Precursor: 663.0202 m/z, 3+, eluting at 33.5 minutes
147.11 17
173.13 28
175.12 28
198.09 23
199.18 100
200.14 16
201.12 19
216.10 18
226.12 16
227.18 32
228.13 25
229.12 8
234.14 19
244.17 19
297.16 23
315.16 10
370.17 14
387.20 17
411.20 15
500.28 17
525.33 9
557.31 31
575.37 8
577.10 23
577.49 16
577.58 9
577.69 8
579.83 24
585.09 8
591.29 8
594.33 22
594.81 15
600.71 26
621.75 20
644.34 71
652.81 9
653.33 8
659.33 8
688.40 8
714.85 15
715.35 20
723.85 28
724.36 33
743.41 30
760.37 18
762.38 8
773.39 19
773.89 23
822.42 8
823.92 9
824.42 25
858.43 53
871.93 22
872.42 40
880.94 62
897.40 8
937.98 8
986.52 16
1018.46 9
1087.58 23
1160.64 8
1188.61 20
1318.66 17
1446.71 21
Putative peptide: LLNTVEETTKDVSGLH(ox)SK
Certainty: 0.90
Modified residues: oxidation on H16
Error: +5.9 ppm
Bonds covered: 16 of 17
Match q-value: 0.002
Neutral mass: 1986.039 Da
Order not shown by the fragments: none
Assignments: y1 at 147.11; int TV-28 at 173.13; int NT-18 at 198.09; a2 at 199.18; int LN-28 at 200.14; int TV at 201.12; int NT at 216.10; b2 at 227.18; int LN at 228.13; int VE at 229.12; y2 at 234.14; int NTV-18 at 297.16; int NTV at 315.16; y3-17 at 370.17; y3 at 387.20; int SGLH(ox) at 411.20; y4 at 500.28; y5 at 557.31; y11^2 at 594.81; y6 at 644.34; y12^2 at 659.33; y13-18^2 at 714.85; y13-17^2 at 715.35; y13^2 at 723.85; y13^2 M+1 at 724.36; y7 at 743.41; y14^2 at 773.39; y14^2 M+1 at 773.89; y15^2 at 823.92; y8 at 858.43; y16-18^2 at 871.93; y16-17^2 at 872.42; y16^2 at 880.94; y9 at 986.52; y10 at 1087.58; y11 at 1188.61; y13 at 1446.71

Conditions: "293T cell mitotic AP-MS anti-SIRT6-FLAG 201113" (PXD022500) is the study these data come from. Sample species: Homo sapiens. Conditions of this sample: strain: HEK293T; material: cells; treatment: paclitaxel (mitotic arrest); time: mitosis; medium: DMEM with 10% fetal bovine serum; extract: anti-FLAG immunoprecipitation, in-gel digest. The protease used was trypsin. Precursors were fragmented using HCD; instrument: Q Exactive HF.